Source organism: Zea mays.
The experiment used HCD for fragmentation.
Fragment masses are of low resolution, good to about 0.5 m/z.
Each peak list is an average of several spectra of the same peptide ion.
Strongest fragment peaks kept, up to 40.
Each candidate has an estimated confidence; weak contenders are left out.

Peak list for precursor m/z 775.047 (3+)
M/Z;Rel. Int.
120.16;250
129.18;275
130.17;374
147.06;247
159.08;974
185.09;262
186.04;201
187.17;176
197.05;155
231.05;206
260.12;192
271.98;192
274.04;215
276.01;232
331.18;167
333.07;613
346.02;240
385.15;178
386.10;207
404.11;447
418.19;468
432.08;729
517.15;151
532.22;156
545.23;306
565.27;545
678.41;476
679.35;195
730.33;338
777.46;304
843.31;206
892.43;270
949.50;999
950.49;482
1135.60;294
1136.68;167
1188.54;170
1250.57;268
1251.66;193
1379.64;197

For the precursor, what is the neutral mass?
M = (m/z − 1.00728) × 3 = 2322.119 Da.

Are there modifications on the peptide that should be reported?
Yes, report carbamidomethylation on C1.

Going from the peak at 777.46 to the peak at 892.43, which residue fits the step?
Taking the difference yields 114.97, in agreement with aspartate (D), residue mass 115.03.

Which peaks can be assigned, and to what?
147.06 is y1 | 260.12 is y2 | 331.18 is y3 | 418.19 is y4 | 565.27 is y5 | 678.41 is y6 | 777.46 is y7 | 892.43 is y8 | 949.50 is y9 | 1135.60 is y10 | 1250.57 is y11 | 1379.64 is y12 | 276.01 is b2 | 333.07 is b3 | 432.08 is b4 | 545.23 is b5 | 730.33 is b7 | 843.31 is b8 | 1188.54 is b11 | 404.11 is a4 | 517.15 is a5 | 120.16 is imm F | 159.08 is imm W | 679.35 is y6 M+1 | 950.49 is y9 M+1 | 1136.68 is y10 M+1 | 1251.66 is y11 M+1

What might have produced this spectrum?
C[+57.0215]DGVIGQLTEDWGDVLFSALK
Est. probability: 0.99
Lower-ranked matches: none found

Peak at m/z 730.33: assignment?
Peak m/z 730.33 -> b7: the first 7 residues (CDGVIGQ), charge 1+.

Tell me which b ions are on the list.
b2, b3, b4, b5, b7, b8 and b11.